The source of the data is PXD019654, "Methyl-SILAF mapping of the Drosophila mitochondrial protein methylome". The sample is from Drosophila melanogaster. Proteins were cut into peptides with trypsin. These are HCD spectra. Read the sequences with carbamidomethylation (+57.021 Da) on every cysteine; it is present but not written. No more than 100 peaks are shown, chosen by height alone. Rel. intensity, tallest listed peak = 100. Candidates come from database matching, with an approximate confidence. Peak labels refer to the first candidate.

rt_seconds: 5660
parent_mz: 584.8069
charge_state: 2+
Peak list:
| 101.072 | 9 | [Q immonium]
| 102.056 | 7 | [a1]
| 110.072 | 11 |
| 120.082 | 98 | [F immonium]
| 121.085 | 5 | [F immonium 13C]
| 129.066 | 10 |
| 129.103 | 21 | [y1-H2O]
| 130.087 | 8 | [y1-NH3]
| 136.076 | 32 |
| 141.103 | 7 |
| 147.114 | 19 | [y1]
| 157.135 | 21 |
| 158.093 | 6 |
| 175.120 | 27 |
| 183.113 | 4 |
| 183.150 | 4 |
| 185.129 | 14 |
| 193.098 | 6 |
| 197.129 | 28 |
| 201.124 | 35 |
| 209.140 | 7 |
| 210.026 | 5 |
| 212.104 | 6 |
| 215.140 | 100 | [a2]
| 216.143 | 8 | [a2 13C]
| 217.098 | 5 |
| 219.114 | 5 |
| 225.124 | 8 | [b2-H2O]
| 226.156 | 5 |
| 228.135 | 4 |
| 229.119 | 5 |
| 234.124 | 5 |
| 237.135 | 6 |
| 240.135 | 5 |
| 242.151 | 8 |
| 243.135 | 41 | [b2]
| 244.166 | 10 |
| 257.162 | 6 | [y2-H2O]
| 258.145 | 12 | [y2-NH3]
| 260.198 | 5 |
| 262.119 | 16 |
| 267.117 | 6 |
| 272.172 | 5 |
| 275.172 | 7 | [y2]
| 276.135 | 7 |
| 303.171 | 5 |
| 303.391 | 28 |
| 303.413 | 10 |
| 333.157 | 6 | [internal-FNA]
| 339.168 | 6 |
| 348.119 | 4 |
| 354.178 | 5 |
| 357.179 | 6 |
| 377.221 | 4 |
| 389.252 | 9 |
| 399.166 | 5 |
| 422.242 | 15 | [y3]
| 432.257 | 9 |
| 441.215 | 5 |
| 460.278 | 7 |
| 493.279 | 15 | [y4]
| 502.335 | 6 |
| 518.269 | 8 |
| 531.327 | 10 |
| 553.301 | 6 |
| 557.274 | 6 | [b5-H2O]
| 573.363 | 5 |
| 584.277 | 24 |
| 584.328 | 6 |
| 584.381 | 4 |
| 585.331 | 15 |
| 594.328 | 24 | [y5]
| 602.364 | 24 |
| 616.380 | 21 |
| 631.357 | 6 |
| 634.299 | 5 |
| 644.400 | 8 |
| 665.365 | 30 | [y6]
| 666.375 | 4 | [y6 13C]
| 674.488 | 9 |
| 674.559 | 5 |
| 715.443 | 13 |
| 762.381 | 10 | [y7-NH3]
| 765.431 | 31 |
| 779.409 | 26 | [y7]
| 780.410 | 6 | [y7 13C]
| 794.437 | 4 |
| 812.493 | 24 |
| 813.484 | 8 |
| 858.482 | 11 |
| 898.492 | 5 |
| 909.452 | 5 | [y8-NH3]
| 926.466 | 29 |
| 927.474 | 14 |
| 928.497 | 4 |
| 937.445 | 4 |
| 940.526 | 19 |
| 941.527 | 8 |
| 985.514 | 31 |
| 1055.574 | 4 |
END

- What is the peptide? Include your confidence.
  EIFNATAFQK
Certainty: high
Probably mixed in: ALGYYAVVTGR, 2+, precursor 585.32. Ions: y1 = 175.120, b2 = 185.129, b3 = 242.151, y4 = 432.257, y5 = 531.327, y6 = 602.364, y7 = 765.431, y8 = 928.497, y9 = 985.514